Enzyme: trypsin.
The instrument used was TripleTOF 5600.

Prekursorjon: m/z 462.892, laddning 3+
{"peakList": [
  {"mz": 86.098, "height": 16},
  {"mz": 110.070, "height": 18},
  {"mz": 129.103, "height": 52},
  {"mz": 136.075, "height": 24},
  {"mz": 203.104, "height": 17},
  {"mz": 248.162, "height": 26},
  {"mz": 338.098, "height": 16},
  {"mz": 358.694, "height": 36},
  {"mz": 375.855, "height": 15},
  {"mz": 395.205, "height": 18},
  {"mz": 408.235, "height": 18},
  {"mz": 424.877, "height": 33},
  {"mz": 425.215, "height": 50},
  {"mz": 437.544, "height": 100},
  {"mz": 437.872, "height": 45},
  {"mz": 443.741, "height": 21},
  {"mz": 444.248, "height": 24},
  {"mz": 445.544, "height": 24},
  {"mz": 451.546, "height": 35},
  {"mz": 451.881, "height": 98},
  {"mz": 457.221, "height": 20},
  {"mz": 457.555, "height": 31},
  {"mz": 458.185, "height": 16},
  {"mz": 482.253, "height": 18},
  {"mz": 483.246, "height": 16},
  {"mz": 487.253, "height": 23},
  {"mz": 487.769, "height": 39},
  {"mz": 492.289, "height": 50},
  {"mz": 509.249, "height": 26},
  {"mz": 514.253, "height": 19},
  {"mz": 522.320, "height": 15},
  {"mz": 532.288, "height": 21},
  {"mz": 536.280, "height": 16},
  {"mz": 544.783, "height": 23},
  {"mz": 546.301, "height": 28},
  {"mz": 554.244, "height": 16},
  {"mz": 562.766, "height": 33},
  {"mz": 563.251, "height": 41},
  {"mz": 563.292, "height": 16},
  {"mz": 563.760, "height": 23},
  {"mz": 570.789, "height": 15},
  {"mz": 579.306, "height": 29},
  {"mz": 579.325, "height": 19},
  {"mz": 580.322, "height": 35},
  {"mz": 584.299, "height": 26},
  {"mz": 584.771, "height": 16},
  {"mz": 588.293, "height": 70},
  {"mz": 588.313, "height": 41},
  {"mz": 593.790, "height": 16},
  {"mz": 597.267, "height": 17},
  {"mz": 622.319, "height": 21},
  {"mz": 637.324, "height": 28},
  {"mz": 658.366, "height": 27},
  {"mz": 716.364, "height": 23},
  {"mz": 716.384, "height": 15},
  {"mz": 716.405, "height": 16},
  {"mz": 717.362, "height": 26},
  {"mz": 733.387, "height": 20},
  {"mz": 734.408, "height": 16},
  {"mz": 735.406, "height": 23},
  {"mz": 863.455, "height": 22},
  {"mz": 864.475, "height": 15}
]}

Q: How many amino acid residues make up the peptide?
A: The peptide has 13 residues.

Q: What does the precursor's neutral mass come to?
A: A neutral mass of 1385.654 Da follows from (m/z − 1.00728) × 3.

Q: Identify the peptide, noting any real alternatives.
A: NPSDSAVHSPFTK [99%]

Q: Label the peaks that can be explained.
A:
ion	m/z
y2	248.162
y4	492.289
y5	579.306
y6	716.364
y6++	358.694
y8++	443.741
y9++	487.253
y10++	544.783
y11++	588.293
y12+++	424.877
y1-H2O	129.103
parent-NH3+++	457.221
imm(H)	110.070
y12+++ 13C	425.215
parent-NH3+++ 13C	457.555